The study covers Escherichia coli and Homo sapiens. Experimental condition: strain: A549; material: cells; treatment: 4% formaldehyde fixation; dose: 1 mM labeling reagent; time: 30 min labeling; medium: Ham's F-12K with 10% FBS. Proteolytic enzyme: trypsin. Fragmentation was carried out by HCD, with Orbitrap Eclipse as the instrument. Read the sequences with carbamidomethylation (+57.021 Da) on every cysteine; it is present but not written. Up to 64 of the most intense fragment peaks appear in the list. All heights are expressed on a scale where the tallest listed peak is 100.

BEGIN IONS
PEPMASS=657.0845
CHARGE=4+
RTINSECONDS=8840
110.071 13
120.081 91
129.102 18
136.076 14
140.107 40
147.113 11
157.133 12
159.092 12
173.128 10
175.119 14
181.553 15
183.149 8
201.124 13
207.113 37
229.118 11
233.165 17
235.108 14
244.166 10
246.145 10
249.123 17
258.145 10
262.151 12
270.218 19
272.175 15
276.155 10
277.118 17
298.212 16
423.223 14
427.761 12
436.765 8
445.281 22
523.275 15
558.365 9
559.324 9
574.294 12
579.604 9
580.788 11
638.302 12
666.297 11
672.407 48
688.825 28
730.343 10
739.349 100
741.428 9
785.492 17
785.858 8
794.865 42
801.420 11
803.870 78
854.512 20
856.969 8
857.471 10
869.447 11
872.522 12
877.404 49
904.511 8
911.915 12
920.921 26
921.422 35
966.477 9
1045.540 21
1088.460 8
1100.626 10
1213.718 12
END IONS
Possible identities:
- K[+56.0262]LFIGGLSFETTDDSLREHFEK | 65%
- [+56.0262]-KLFIGGLSFETTDDSLREHFEK | 15%
Same sequence; the site is what is uncertain.
Ions assigned (top candidate): 739.349 is y12 2+, 120.081 is imm. F, 803.870 is y13 2+, 877.404 is y14 2+, 672.407 is b6, 794.865 is y13-H2O 2+, 207.113 is SF-CO internal, 921.422 is y15 2+ M+1, 688.825 is y11 2+, 920.921 is y15 2+, 445.281 is b3, 1045.540 is y8, 854.512 is b8-H2O, 270.218 is a2, 129.102 is y1-H2O, 277.118 is FE internal, 249.123 is FE-CO internal, 785.492 is b7, 298.212 is b2, 523.275 is y8 2+, 423.223 is y3, 235.108 is SF internal, 201.124 is LS internal, 110.071 is imm. H, 911.915 is y15-H2O 2+, 157.133 is a1, 427.761 is b8-H2O 2+, 872.522 is b8, 638.302 is y10 2+, 580.788 is y9 2+, 147.113 is y1, 258.145 is y2-H2O, 173.128 is LS-CO internal, 730.343 is y12-H2O 2+, 276.155 is y2, 558.365 is b4, 436.765 is b8 2+